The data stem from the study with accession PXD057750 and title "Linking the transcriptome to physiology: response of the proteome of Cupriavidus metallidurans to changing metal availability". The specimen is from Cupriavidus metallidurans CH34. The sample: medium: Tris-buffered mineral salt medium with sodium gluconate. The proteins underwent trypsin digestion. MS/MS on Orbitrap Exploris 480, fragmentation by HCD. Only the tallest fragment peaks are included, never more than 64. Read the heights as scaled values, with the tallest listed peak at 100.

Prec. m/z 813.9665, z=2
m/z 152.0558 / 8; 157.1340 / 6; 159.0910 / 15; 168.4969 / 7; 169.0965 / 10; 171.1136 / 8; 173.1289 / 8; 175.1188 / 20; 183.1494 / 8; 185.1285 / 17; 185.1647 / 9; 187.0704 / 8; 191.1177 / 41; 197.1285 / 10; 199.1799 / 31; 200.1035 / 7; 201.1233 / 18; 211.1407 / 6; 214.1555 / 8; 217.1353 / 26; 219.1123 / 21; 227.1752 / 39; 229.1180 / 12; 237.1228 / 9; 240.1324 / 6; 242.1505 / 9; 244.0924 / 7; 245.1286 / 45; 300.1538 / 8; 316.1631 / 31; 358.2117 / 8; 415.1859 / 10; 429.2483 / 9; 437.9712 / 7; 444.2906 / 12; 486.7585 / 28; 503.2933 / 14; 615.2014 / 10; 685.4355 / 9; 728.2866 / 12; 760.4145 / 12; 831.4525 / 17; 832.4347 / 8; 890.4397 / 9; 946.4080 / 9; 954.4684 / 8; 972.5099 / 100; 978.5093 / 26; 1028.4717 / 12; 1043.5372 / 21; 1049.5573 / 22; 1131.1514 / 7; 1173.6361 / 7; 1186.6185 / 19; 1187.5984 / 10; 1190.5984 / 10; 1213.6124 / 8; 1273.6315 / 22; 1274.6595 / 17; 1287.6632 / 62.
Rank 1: LIIPFAPGGTTDIVGR
Chance of being right: 90%
PTMs: none
Monoisotopic mass: 1625.9141 Da
Precursor mass error: +2.7 ppm
Matched intensity: 38%
Backbone bonds with an ion: 7 of 15
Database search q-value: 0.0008
From protein: Extra-cytoplasmic Solute Receptor protein (bug, Q1LR19)
Protein positions: 35-50
Organism: Cupriavidus metallidurans
Order not fixed by the main ion series: P7-D12, I13-G15
Explained peaks:
175.1188	y1
199.1799	a2
227.1752	b2
316.1631	internal PFA
358.2117	internal IPF
429.2483	internal IPFA
444.2906	y4
486.7585	y10 2+
972.5099	y10
1043.5372	y11
1190.5984	y12
1287.6632	y13